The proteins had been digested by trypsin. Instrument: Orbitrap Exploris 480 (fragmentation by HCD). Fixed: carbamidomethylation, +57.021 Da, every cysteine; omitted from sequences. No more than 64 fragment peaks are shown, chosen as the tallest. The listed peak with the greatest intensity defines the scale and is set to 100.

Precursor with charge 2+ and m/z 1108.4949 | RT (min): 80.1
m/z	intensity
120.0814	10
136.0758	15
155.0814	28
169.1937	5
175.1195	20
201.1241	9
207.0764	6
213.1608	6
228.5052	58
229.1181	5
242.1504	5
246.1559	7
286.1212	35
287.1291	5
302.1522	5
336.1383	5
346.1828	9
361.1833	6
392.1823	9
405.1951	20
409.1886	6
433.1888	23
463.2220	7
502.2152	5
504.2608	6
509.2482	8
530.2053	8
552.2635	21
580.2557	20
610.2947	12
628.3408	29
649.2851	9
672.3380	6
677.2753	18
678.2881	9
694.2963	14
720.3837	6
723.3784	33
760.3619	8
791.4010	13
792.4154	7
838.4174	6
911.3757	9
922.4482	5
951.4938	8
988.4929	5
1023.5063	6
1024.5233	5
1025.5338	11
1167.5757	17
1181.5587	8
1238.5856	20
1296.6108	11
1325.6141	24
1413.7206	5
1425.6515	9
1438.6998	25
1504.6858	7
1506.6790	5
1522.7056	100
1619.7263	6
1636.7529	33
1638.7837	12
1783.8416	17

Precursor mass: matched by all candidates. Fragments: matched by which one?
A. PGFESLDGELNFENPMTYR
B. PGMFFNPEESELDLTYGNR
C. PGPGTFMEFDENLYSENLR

It is B, PGMFFNPEESELDLTYGNR.

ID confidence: 0.99
Matched peaks:
- 120.0814: imm F
- 136.0758: imm Y
- 155.0814: b(2)
- 175.1195: y(1)
- 201.1241: int. LD-CO
- 229.1181: int. LD
- 286.1212: b(3)
- 336.1383: int. GMF
- 346.1828: y(3)
- 405.1951: a(4)
- 409.1886: int. FFN
- 433.1888: b(4)
- 509.2482: y(4)
- 552.2635: a(5)
- 580.2557: b(5)
- 610.2947: y(5)
- 677.2753: b(6)-NH3
- 694.2963: b(6)
- 723.3784: y(6)
- 838.4174: y(7)
- 951.4938: y(8)
- 1167.5757: y(10)
- 1296.6108: y(11)
- 1425.6515: y(12)
- 1504.6858: y(13)-H2O
- 1522.7056: y(13)
- 1619.7263: y(14)-NH3
- 1636.7529: y(14)
- 1783.8416: y(15)